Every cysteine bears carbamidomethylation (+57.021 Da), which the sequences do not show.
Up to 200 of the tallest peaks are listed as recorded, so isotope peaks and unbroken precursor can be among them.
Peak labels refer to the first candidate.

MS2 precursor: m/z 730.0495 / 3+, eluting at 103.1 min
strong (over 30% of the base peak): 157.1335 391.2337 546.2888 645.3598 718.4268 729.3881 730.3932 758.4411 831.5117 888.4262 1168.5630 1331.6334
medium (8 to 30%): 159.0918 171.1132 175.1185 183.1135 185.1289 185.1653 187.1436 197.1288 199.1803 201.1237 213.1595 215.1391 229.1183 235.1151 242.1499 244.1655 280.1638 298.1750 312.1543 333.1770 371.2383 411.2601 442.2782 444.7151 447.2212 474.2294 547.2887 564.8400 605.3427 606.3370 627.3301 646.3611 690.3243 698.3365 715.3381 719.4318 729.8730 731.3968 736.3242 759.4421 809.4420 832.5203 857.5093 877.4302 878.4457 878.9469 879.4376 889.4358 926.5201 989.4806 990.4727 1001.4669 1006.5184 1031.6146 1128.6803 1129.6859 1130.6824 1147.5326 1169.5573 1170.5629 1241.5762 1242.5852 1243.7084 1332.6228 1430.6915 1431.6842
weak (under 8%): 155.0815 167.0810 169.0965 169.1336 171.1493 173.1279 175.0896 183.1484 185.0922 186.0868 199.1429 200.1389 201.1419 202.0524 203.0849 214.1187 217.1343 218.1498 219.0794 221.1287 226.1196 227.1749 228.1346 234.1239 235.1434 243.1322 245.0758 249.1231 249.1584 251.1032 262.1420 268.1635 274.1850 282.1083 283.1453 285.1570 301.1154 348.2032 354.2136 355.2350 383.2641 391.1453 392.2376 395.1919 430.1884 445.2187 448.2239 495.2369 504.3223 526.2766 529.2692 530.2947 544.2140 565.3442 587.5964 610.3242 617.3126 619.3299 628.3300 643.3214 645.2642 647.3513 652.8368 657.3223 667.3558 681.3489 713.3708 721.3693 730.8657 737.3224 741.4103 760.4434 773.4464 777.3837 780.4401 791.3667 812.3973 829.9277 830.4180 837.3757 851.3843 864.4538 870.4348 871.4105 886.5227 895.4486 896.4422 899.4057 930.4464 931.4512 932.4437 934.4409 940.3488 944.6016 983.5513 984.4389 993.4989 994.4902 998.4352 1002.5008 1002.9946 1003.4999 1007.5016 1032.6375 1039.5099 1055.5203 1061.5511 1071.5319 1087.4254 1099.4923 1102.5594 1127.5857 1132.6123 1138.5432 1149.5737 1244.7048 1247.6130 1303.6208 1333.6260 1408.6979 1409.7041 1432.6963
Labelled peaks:
a2 157.1335
b2 185.1289
y2 262.1420
internal VNA 285.1570
internal NAD 301.1154
y3 333.1770
internal PHI 348.2032
y4-NH3 430.1884
y4 447.2212
y4 13C 448.2239
y5-NH3 529.2692
b5 530.2947
y5 546.2888
y5 13C 547.2887
y6 645.3598
y6 13C 646.3611
b6 667.3558
y7-NH3 741.4103
y7 758.4411
y7 13C 759.4421
y7 13C2 760.4434
b7 780.4401
y15++ 829.9277
y8 857.5093
y16++ 878.4457
y16++ 13C 878.9469
y18-H2O++ 993.4989
y18++ 1002.5008
y18++ 13C 1002.9946
y18++ 13C2 1003.4999
b11 1168.5630
b11 13C 1169.5573
b11 13C2 1170.5629
b12 1331.6334
y13 1408.6979
y13 13C 1409.7041
b13 1430.6915
b13 13C 1431.6842
b13 13C2 1432.6963
Shortlist:
1. AIFTPHIDTGDYVIVVNADK (confidence 0.99)
Modifications: none; Elemental formula: C100H154N24O31; Calculated monoisotopic mass: 2187.1212 Da; Mass error: +2.5 ppm; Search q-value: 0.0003; Precursor neutral mass: 2187.127 Da
Likely also present: LTDPSLIIYAPVR (2+), giving y1 175.1185, b2 215.1391, y2 274.1850, y3 371.2383, y4 442.2782, y5 605.3427, y6 718.4268, y7 831.5117, y10 1128.6803, y11 1243.7084

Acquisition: Digestion: trypsin.